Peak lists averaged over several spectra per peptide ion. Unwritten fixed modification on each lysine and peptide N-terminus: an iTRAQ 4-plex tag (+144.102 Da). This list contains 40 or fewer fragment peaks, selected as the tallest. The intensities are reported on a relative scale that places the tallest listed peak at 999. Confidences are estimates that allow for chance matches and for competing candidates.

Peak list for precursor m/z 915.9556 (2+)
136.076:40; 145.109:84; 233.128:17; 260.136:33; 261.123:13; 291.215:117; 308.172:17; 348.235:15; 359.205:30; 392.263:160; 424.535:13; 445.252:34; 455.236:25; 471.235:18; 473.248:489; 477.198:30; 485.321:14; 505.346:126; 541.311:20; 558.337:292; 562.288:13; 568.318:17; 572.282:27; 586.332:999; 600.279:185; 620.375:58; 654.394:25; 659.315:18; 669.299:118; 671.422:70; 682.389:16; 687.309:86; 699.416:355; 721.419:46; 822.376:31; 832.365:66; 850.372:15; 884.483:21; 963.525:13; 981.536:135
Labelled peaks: [(136.076, "immonium Y"), (145.109, "cleaved tag"), (291.215, "y1"), (308.172, "b1"), (392.263, "y2"), (471.235, "b2"), (477.198, "ESYP internal"), (505.346, "y3"), (572.282, "a3"), (600.279, "b3"), (620.375, "y4"), (659.315, "a4"), (669.299, "b4-H2O"), (687.309, "b4"), (721.419, "y5"), (822.376, "a5"), (832.365, "b5-H2O"), (850.372, "b5"), (884.483, "y6"), (963.525, "y7-H2O"), (981.536, "y7")]
Best candidate: YYESYPYTDITK - 0.99
Modified residues: only the fixed ones | Share of listed intensity explained: 36% | Bonds covered: 11 of 11 | Order taken from the database: none

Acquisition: Species sampled: Plasmodium falciparum. Method used for fragmentation: HCD.